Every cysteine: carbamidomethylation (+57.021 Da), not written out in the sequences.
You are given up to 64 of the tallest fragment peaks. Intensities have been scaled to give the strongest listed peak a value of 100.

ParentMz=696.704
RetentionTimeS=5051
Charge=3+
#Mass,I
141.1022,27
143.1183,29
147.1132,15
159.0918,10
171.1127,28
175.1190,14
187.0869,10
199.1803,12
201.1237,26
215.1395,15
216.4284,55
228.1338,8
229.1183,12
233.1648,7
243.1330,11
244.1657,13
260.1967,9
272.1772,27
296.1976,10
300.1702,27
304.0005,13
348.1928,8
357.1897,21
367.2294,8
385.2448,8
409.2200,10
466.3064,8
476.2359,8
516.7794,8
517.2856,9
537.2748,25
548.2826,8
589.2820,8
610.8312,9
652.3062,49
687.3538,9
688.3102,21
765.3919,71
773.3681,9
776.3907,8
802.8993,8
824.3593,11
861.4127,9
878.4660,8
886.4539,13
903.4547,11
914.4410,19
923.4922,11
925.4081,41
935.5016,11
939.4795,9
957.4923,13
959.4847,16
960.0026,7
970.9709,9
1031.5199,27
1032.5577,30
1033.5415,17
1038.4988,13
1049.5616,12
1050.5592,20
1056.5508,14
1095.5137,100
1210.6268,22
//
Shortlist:
1. AVLTVVKDDDPGILDQFSR, probability 99%
PTMs: none | Formula: C92H150N24O31 | Monoisotopic mass: 2087.0899 Da | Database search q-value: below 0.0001 | Protein's organism: Bos taurus | Residues whose order the peaks leave open: A1-V2, L3-T4, V6-D10, F17-S18
Interpreted peaks:
| m/z | ion |
|---|---|
| 175.1190 | y1 |
| 409.2200 | y3 |
| 537.2748 | y4 |
| 652.3062 | y5 |
| 765.3919 | y6 |
| 878.4660 | y7 |
| 935.5016 | y8 |
| 1032.5577 | y9 |
| 516.7794 | y9^2+ |
| 802.8993 | y14^2+ |
| 959.4847 | y17^2+ |
| 171.1127 | b2 |
| 385.2448 | b4 |
| 1056.5508 | b10 |
| 1210.6268 | b12 |
| 957.4923 | b18^2+ |
| 367.2294 | b4-H2O |
| 466.3064 | b5-H2O |
| 143.1183 | a2 |
| 517.2856 | y9^2+ isotope |

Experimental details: Organism of origin: Bos taurus. Recorded for this sample: material: testes parenchyma. Cleavage enzyme: trypsin. Instrument used: Q Exactive. Fragmentation used: HCD.